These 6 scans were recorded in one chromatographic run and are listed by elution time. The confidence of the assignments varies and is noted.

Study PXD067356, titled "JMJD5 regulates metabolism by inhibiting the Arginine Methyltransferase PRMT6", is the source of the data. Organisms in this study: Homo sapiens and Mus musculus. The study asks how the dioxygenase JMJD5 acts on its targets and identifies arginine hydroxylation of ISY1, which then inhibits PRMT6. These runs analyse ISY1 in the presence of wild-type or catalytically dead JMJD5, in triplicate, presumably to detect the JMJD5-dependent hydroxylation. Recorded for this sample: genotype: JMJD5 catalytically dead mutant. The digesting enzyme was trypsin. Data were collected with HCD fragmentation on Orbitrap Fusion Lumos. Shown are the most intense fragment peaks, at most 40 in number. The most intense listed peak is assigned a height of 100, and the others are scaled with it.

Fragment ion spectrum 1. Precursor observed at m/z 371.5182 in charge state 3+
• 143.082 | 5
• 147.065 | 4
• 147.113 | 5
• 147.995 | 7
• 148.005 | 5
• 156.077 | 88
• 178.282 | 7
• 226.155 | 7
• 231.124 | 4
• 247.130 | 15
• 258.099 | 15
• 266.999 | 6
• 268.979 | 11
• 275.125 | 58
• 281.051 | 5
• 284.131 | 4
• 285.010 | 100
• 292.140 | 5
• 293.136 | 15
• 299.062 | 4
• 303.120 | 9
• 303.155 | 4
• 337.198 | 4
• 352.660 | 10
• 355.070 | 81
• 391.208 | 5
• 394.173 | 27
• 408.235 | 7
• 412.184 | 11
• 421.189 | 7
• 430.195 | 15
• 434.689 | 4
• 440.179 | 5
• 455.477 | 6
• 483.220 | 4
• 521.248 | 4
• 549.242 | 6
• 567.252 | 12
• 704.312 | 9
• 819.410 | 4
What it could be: unknown
Neutral mass: 1111.533 Da

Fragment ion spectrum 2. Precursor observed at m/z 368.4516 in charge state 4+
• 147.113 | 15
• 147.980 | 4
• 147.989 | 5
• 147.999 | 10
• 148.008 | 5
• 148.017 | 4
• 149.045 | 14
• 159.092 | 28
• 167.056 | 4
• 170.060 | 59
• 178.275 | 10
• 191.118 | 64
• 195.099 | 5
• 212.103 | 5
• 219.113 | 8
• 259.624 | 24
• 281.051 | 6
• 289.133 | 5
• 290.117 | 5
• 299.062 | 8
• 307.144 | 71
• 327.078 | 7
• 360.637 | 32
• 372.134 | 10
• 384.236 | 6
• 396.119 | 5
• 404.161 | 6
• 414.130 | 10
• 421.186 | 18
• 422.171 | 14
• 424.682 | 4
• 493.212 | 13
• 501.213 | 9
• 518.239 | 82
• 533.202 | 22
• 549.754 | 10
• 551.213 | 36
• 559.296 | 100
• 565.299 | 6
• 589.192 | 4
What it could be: unknown
Neutral mass: 1469.777 Da

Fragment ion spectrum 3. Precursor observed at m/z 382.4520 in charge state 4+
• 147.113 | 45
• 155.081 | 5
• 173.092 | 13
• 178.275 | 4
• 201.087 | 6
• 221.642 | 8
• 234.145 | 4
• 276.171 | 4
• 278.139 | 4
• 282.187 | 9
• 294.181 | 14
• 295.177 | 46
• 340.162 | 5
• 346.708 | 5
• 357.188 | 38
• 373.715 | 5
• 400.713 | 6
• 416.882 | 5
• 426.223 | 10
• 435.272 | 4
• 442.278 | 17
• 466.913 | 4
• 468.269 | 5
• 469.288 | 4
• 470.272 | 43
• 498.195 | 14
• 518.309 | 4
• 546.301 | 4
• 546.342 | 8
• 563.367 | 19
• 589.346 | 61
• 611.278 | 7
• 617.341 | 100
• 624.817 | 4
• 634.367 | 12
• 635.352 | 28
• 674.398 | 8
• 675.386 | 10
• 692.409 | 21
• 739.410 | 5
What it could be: unidentified
Neutral mass: 1525.779 Da

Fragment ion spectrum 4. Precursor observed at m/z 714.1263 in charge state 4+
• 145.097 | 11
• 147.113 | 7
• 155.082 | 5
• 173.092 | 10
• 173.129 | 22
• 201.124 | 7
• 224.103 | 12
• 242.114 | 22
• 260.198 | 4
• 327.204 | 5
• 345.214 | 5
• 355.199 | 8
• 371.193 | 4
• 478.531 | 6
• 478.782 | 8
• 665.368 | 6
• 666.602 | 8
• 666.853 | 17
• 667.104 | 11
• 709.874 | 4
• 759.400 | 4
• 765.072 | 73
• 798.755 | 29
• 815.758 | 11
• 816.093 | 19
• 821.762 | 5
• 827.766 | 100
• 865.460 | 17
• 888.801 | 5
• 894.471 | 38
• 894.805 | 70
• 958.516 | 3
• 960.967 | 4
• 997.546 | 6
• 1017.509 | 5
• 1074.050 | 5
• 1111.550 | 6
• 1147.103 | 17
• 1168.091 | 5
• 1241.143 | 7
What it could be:
1. ATSISTPSDSYSSVRNPRITSLC[Carbamidomethyl]LLK (prob. 90%)
PTMs: carbamidomethylation on C23
Monoisotopic mass: 2852.4702 Da
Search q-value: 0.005
Neutral mass: 2852.476 Da
Stretches of unproven order: A1-T2, P7-D9, S10-L24
Fragment annotation:
• 145.097 | 11 [a2]
• 147.113 | 7 [y1]
• 155.082 | 5 [b2-H2O]
• 173.092 | 10 [b2]
• 173.129 | 22 [internal SI-CO]
• 201.124 | 7 [internal SI]
• 224.103 | 12 [n/a]
• 242.114 | 22 [b3-H2O]
• 260.198 | 4 [y2]
• 327.204 | 5 [n/a]
• 345.214 | 5 [n/a]
• 355.199 | 8 [b4-H2O]
• 371.193 | 4 [n/a]
• 478.531 | 6 [n/a]
• 478.782 | 8 [n/a]
• 665.368 | 6 [y17³⁺]
• 666.602 | 8 [n/a]
• 666.853 | 17 [n/a]
• 667.104 | 11 [n/a]
• 709.874 | 4 [p-NH3⁴⁺]
• 759.400 | 4 [n/a]
• 765.072 | 73 [y20³⁺]
• 798.755 | 29 [y21³⁺]
• 815.758 | 11 [n/a]
• 816.093 | 19 [n/a]
• 821.762 | 5 [n/a]
• 827.766 | 100 [y22³⁺]
• 865.460 | 17 [y23³⁺]
• 888.801 | 5 [n/a]
• 894.471 | 38 [y24³⁺]
• 894.805 | 70 [y24³⁺+i]
• 958.516 | 3 [n/a]
• 960.967 | 4 [n/a]
• 997.546 | 6 [y17²⁺]
• 1017.509 | 5 [n/a]
• 1074.050 | 5 [n/a]
• 1111.550 | 6 [n/a]
• 1147.103 | 17 [y20²⁺]
• 1168.091 | 5 [n/a]
• 1241.143 | 7 [y22²⁺]

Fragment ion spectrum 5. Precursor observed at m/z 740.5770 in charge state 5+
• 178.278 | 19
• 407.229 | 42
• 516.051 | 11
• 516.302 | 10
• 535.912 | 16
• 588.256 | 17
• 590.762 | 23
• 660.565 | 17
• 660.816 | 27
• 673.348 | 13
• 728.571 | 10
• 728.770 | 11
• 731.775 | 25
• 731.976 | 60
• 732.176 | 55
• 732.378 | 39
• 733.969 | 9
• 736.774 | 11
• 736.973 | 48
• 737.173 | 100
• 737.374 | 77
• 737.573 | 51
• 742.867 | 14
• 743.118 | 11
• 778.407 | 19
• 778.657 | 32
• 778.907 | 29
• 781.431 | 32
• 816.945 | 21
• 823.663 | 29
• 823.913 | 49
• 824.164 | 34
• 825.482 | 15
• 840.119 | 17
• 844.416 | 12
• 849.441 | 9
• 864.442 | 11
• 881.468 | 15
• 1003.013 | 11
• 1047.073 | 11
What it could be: no reliable match
Neutral mass: 3697.849 Da

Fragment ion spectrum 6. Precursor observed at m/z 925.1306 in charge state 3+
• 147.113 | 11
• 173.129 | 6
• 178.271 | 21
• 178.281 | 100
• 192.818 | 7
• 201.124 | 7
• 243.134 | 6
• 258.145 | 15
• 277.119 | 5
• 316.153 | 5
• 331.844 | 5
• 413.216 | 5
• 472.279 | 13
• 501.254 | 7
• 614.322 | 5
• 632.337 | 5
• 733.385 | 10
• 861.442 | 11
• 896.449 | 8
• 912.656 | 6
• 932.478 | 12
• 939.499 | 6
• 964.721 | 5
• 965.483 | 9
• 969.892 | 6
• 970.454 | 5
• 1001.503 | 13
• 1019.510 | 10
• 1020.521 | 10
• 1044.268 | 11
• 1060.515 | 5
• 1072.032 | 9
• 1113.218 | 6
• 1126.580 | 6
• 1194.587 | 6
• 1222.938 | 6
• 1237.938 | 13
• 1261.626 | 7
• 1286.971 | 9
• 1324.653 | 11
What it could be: unidentified
Neutral mass: 2772.370 Da